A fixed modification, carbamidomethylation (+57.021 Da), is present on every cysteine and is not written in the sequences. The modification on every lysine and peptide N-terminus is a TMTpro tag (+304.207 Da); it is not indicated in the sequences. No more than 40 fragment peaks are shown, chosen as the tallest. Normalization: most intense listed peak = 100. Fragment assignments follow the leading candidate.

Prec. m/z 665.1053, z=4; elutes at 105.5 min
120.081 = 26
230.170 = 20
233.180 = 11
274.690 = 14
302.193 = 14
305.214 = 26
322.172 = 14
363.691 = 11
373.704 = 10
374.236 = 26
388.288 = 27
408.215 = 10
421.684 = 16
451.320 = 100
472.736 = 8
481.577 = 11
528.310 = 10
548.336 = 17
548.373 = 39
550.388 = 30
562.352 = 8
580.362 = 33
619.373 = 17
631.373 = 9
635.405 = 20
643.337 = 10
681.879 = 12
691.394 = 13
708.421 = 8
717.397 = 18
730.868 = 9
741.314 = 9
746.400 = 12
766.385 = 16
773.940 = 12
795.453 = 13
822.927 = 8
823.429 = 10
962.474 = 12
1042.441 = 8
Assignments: {"451.32": "y1 +K", "580.36": "y2 +E", "708.42": "y3 +Q", "795.45": "y4 +S", "741.31": "b4", "730.87": "b8^2", "766.39": "b9^2 +A", "822.93": "b10^2 +L", "562.35": "y2-H2O", "691.39": "y3-NH3", "528.31": "b3-H3PO4", "643.34": "b4-H3PO4", "681.88": "b8-H3PO4^2", "717.40": "b9-H3PO4^2", "773.94": "b10-H3PO4^2", "548.34": "internal KD", "619.37": "internal AKD", "120.08": "imm(F)", "305.21": "intact tag", "823.43": "b10^2 M+1"}
Rank 1: S(ph)PGDTAKDALFASQEK (confidence 99%)
Calculated monoisotopic mass: 2656.3931 Da
Precursor mass error: -0.4 ppm
Share of listed intensity explained: 54%
Backbone bonds with an ion: 8 of 15
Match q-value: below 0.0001
Protein: Peroxisomal biogenesis factor 19 (PEX19, P40855)
Residues: 54-69
Protein's organism: Homo sapiens
Neutral mass: 2656.392 Da
Order not shown by the fragments: S1-D4, T5-D8, F11-A12

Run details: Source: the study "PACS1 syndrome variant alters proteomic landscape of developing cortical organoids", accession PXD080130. Species of origin: Homo sapiens. Sample conditions: material: cortical organoids. The peptides result from digestion with trypsin. Peptides were fragmented with HCD and the spectra were recorded on Orbitrap Fusion Lumos.